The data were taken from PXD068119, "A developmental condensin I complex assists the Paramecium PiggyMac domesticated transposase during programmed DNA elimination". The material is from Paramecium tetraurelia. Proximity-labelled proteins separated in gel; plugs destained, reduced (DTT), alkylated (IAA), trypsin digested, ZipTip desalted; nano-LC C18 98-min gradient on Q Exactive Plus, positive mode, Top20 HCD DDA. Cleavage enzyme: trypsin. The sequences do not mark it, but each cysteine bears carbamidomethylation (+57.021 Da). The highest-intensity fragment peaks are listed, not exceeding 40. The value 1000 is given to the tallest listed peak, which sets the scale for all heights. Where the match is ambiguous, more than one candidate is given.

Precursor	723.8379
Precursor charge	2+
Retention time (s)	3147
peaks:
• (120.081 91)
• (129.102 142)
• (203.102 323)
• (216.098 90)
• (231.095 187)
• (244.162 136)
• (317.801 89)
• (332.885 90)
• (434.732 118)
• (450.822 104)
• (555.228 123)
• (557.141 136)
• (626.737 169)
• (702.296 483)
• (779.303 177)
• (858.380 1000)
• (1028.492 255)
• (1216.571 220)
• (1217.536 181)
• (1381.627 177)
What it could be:
  TESTGLGVFYGCR (confidence 90%)
Modifications: only the fixed ones | Elemental formula: C62H95N17O21S | Backbone bonds with an ion: 5 of 12 | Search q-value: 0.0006 | Neutral mass: 1445.661 Da
Fragment annotation: 120.081 Imm-F, 203.102 a2, 231.095 b2, 555.228 y4, 702.296 y5, 858.380 y7, 1028.492 y9, 1216.571 y11